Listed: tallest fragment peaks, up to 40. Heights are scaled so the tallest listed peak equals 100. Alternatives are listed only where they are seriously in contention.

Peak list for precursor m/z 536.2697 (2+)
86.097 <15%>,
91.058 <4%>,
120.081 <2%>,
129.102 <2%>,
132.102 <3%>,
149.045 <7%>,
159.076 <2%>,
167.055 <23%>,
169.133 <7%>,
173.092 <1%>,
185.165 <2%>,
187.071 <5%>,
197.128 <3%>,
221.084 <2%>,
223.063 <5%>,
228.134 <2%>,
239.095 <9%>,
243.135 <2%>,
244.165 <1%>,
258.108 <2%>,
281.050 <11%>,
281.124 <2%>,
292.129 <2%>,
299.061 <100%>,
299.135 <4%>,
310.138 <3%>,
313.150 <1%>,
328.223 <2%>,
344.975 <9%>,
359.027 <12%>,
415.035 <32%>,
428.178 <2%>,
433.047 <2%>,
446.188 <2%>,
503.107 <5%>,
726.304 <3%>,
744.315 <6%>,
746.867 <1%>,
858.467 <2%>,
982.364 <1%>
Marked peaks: y1 (132.102); y3 (328.223); b2 (187.071); b3 (258.108); b5 (446.188); b8 (744.315); b5-H2O (428.178); b8-H2O (726.304); a2 (159.076); imm L/I (86.097)
Proposed sequence: ADATSPSNPVL
Certainty: 85%
Other contenders: none found
PTMs: none | Formula: C45H74N12O18 | Calculated mass: 1070.5244 Da | Precursor mass error: +0.4 ppm | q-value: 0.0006 | Protein match: Uncharacterized protein (NVIE_016740, A0A060HS03) | Neutral mass: 1070.525 Da | Termini: one end was not made by the enzyme | Residues the ladder does not order: A1-D2, T4-S5, P6-N8, P9-V10

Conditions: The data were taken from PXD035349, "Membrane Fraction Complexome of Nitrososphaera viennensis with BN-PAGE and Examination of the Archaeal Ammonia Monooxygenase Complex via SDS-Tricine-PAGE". Source species: Nitrososphaera viennensis EN76. Sample details: strain: EN76; material: membrane fraction; medium: freshwater medium with ammonium chloride and pyruvate; setting: continuous bioreactor culture; extract: n-dodecyl-beta-D-maltoside solubilised membrane proteins, gel bands. Digestion of the proteins employed trypsin. The spectra were recorded on Q Exactive HF. Where isotope peaks gave a fragment's charge, it was converted to its singly charged m/z.